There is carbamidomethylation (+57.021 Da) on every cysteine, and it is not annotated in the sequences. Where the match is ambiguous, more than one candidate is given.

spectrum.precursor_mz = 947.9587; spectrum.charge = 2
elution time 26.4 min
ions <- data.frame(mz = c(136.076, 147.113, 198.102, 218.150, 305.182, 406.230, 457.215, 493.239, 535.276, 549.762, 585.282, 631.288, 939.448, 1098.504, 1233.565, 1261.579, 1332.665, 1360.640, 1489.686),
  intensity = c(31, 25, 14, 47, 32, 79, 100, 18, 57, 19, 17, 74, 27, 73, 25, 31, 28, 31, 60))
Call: NRADQWNVNYVETSAK (near certain)
Modified residues: none
Formula: C81H123N25O28
Theoretical neutral mass: 1893.8969 Da
Error: +3.1 ppm
Intensity explained: 89%
Bonds covered: 9 of 15
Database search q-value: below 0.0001
Protein: Ras-related protein Ral-A (Rala, P63321)
Protein's organism: Mus musculus
Precursor neutral mass: 1893.903 Da
Residues the ladder does not order: N1-D4, W6-N9
Assignments:
147.113  y1 +K
218.150  y2 +A
305.182  y3 +S
406.230  y4 +T
535.276  y5 +E
457.215  b4
585.282  b5 +Q
1098.504  b9
549.762  b9++
1261.579  b10 +Y
631.288  b10++
1360.640  b11 +V
1489.686  b12 +E
939.448  parent-NH3++
136.076  imm Y

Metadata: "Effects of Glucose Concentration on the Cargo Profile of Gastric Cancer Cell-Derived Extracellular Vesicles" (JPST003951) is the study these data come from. The sample was sourced from Mus musculus. Recorded for this sample: strain: GAN-KP gastric cancer cells; material: extracellular vesicles from conditioned medium. Enzyme used for proteolysis: trypsin. Spectra were acquired on Q Exactive.